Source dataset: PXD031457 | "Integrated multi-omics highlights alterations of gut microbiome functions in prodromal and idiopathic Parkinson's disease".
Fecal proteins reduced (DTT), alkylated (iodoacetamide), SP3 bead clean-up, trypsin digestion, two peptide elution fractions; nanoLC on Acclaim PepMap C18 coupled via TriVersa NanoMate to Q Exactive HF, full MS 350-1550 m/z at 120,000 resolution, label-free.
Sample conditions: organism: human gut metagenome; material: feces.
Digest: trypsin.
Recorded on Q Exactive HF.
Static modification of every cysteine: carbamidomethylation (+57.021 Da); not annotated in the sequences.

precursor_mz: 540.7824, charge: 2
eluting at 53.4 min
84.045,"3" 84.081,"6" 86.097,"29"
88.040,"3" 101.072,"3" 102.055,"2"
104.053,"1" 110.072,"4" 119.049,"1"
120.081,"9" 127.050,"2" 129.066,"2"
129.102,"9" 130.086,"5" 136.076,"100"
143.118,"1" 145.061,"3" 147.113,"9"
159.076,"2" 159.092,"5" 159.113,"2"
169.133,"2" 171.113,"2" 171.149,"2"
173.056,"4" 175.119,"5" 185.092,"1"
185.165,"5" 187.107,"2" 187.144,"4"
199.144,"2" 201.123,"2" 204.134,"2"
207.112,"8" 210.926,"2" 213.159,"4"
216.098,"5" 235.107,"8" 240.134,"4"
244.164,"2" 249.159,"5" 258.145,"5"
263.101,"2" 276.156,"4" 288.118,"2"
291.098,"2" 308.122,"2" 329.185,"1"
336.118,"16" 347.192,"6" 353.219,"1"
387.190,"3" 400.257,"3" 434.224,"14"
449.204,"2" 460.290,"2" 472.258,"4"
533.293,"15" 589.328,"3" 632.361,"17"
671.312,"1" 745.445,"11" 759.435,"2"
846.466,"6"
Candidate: DGYLVVSAEK, 99%
Modifications: none
Molecular formula: C48H77N11O17
Mass error: +0.3 ppm
Intensity explained: 74%
Bonds covered: 8 of 9
Measured neutral mass: 1079.550 Da
Residues the ladder does not order: D1-G2
Explained peaks:
  136.076 imm Y
  86.097 imm L/I
  632.361 y6
  336.118 b3
  533.293 y5
  434.224 y4
  745.445 y7
  147.113 y1
  129.102 y1-H2O
  84.081 imm K-NH3
  347.192 y3
  258.145 y2-H2O
  185.165 int. LV-CO
  130.086 y1-NH3
  276.156 y2
  213.159 int. LV
  173.056 b2
  88.040 a1
  387.190 int. VSAE
  84.045 imm E-H2O
  145.061 a2
  159.076 int. SA
  308.122 a3
  288.118 int. SAE
  187.107 int. VS
  102.055 imm E
  171.149 int. VV-CO
  199.144 int. VV
  449.204 b4
  159.113 int. VS-CO
  329.185 y3-H2O